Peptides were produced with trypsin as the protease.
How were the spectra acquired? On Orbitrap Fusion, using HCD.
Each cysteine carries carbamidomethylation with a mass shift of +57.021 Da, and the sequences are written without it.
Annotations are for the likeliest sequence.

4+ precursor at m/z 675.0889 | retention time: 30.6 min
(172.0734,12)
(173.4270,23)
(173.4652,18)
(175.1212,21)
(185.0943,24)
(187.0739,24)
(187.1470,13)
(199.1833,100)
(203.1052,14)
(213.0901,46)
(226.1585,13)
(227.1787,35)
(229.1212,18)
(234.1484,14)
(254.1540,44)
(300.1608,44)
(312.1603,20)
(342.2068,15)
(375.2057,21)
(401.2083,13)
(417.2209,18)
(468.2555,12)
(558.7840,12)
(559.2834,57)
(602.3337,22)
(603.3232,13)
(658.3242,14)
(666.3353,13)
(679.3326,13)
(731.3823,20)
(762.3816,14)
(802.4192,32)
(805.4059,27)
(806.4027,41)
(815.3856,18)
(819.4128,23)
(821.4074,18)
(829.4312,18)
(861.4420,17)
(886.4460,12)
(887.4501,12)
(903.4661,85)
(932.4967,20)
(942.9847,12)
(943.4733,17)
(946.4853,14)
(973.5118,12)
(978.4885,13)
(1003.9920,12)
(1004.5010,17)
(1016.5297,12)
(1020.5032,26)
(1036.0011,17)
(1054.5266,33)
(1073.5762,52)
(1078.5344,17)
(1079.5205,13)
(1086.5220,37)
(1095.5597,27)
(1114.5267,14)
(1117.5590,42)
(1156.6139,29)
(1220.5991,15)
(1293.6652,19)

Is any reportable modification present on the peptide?
Yes. On the peptide: oxidation on M14.

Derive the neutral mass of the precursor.
The value is 2696.326 Da, the product of (m/z − 1.00728) and 4.

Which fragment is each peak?
175.1212,y1 +R
375.2057,y3 +AE
602.3337,y5 +NI
731.3823,y6 +E
802.4192,y7 +A
903.4661,y8 +T
1073.5762,y10 +GI
1220.5991,y11 +M(+15.99)
679.3326,y12++ +H
861.4420,y15++ +HNI
978.4885,y17++ +AY
1036.0011,y18++ +D
1086.5220,y19++ +T
762.3816,y20+++ +L
227.1787,b2 +IL
342.2068,b3 +D
886.4460,y8-NH3
1156.6139,y11-CH4SO
1293.6652,y12-CH4SO
829.4312,y15-CH4SO++
946.4853,y17-CH4SO++
1054.5266,y19-CH4SO++
1095.5597,b10-H2O
199.1833,a2
300.1608,int LDA
401.2083,int DALT
887.4501,y8-NH3 M+1

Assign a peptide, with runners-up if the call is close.
ILDALTDAYHNIHM(+15.99)GITAENIAER
Reliability: 0.98

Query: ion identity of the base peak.
m/z 199.1833 corresponds to a2, i.e. the first 2 residues (IL), charge 1+, minus CO.

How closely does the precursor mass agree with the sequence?
Error +1.4 ppm vs. calculated m/z 675.0880.

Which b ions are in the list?
b2 and b3.

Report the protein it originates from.
Acetyl-CoA C-acetyltransferase (atoB, D5RE94), residues 145 to 168.